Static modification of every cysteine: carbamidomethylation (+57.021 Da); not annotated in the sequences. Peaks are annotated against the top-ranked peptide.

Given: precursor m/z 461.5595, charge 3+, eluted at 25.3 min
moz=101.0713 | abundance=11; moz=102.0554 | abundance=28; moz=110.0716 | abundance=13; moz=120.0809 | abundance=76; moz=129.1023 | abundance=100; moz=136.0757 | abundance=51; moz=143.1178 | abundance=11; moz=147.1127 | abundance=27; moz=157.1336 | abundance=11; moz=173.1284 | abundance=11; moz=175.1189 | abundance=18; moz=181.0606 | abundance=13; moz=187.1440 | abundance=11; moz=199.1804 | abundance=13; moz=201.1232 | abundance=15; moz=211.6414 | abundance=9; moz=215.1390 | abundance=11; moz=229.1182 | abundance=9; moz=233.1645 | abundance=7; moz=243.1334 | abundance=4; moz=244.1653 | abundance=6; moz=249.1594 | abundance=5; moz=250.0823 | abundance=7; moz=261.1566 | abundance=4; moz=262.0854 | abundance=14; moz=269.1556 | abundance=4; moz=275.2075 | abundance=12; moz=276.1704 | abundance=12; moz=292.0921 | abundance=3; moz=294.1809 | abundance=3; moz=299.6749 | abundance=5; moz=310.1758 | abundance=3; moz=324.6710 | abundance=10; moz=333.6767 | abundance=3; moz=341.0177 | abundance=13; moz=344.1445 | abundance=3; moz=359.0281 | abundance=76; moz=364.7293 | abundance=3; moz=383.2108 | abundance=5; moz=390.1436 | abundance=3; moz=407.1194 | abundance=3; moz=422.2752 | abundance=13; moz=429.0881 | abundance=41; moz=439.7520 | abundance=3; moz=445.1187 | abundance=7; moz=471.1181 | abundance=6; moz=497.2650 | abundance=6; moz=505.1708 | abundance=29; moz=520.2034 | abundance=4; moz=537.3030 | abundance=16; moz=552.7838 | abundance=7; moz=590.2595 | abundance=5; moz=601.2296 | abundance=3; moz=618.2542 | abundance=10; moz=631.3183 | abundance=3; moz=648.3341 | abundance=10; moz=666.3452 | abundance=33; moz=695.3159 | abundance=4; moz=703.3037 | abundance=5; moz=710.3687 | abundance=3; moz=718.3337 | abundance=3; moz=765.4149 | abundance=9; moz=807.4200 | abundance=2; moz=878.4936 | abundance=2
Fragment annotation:
147.1127 y1
275.2075 y2
422.2752 y3
211.6414 y3++
537.3030 y4
269.1556 y4++
666.3452 y5
333.6767 y5++
765.4149 y6
383.2108 y6++
878.4936 y7
439.7520 y7++
497.2650 y8++
262.0854 b2
390.1436 b3
505.1708 b4
618.2542 b5
129.1023 y1-H2O
648.3341 y5-H2O
324.6710 y5-H2O++
552.7838 y9-NH3++
601.2296 b5-NH3
590.2595 a5
344.1445 internal-VED
101.0713 Imm-Q
102.0554 Imm-E
120.0809 Imm-F
Potential peptides:
1. NM[Oxidation]QDLVEDFKK [very high]
PTMs: oxidation on M2 | Theoretical neutral mass: 1381.6548 Da | Error: +1.4 ppm | Observed mass: 1381.657 Da

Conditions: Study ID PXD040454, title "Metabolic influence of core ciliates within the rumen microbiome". The sample derives from Capra hircus. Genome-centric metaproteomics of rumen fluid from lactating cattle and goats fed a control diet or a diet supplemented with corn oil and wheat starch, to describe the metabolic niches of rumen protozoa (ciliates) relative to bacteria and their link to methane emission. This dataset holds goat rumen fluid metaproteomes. Recorded for this sample: material: rumen fluid. Proteolytic enzyme: trypsin. MS instrument: Q Exactive HF.